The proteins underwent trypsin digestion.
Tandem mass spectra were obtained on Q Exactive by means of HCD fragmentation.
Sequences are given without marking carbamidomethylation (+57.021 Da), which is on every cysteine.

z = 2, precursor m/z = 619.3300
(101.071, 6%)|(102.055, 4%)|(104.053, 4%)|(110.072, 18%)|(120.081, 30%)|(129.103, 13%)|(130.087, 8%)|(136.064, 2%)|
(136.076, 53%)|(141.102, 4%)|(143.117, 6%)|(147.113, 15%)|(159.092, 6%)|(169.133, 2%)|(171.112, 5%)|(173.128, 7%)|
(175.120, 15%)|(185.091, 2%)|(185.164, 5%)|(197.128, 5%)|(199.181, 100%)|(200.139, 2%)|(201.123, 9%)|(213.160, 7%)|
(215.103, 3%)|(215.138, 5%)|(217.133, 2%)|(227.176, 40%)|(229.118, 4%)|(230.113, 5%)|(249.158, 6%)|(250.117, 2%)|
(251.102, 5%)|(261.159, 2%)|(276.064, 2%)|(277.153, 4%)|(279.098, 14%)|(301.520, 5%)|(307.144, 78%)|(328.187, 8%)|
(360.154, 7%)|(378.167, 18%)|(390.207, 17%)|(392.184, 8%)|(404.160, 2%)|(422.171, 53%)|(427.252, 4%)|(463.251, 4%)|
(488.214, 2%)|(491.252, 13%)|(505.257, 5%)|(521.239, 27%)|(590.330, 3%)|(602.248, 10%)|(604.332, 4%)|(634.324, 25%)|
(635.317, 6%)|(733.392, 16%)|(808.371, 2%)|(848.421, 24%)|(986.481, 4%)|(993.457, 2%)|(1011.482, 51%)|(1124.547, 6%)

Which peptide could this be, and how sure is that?
LLYDVLVDCK
Match confidence: 0.99

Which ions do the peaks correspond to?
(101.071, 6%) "?"|(102.055, 4%) "?"|(104.053, 4%) "?"|(110.072, 18%) "?"|(120.081, 30%) "?"|(129.103, 13%) "y1-H2O+"|(130.087, 8%) "y1-NH3+"|(136.064, 2%) "?"|
(136.076, 53%) "immonium Y"|(141.102, 4%) "?"|(143.117, 6%) "?"|(147.113, 15%) "y1+"|(159.092, 6%) "?"|(169.133, 2%) "?"|(171.112, 5%) "?"|(173.128, 7%) "?"|
(175.120, 15%) "?"|(185.091, 2%) "?"|(185.164, 5%) "int VL-CO"|(197.128, 5%) "?"|(199.181, 100%) "a2+"|(200.139, 2%) "?"|(201.123, 9%) "?"|(213.160, 7%) "int VL"|
(215.103, 3%) "int DV"|(215.138, 5%) "?"|(217.133, 2%) "?"|(227.176, 40%) "b2+"|(229.118, 4%) "?"|(230.113, 5%) "?"|(249.158, 6%) "int LY-CO"|(250.117, 2%) "?"|
(251.102, 5%) "int YD-CO"|(261.159, 2%) "?"|(276.064, 2%) "int DC"|(277.153, 4%) "int LY"|(279.098, 14%) "int YD"|(301.520, 5%) "?"|(307.144, 78%) "y2+"|(328.187, 8%) "int DVL"|
(360.154, 7%) "?"|(378.167, 18%) "int YDV"|(390.207, 17%) "?"|(392.184, 8%) "int LYD"|(404.160, 2%) "y3-H2O+"|(422.171, 53%) "y3+"|(427.252, 4%) "int DVLV"|(463.251, 4%) "?"|
(488.214, 2%) "?"|(491.252, 13%) "int LYDV"|(505.257, 5%) "?"|(521.239, 27%) "y4+"|(590.330, 3%) "?"|(602.248, 10%) "?"|(604.332, 4%) "b5+"|(634.324, 25%) "y5+"|
(635.317, 6%) "?"|(733.392, 16%) "y6+"|(808.371, 2%) "?"|(848.421, 24%) "y7+"|(986.481, 4%) "?"|(993.457, 2%) "?"|(1011.482, 51%) "y8+"|(1124.547, 6%) "?"